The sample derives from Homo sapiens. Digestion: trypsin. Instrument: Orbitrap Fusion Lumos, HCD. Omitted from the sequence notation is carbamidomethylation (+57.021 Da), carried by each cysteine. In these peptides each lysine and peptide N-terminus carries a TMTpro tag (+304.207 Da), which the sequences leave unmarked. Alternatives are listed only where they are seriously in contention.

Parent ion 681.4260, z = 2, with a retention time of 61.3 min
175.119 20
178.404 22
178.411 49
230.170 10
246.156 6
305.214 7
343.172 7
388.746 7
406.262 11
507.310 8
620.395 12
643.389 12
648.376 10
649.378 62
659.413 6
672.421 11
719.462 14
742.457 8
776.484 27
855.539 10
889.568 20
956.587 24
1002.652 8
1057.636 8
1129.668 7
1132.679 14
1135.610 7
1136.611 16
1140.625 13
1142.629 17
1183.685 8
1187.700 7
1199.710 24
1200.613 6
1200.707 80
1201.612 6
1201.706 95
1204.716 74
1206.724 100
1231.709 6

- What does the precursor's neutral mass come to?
  Computed: 1360.837 Da. Method: (m/z − 1.00728) × 2.

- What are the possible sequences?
  TTLVGLLNAR (confidence 99%)

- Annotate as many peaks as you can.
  [(175.119, "y(1)"), (246.156, "y(2)"), (305.214, "whole tag"), (343.172, "y(3)-NH3"), (406.262, "b(1)"), (507.310, "b(2)"), (620.395, "b(3)"), (643.389, "y(6)"), (672.421, "p-H2O^2"), (719.462, "b(4)"), (742.457, "y(7)"), (776.484, "b(5)"), (855.539, "y(8)"), (889.568, "b(6)"), (956.587, "y(9)"), (1002.652, "b(7)")]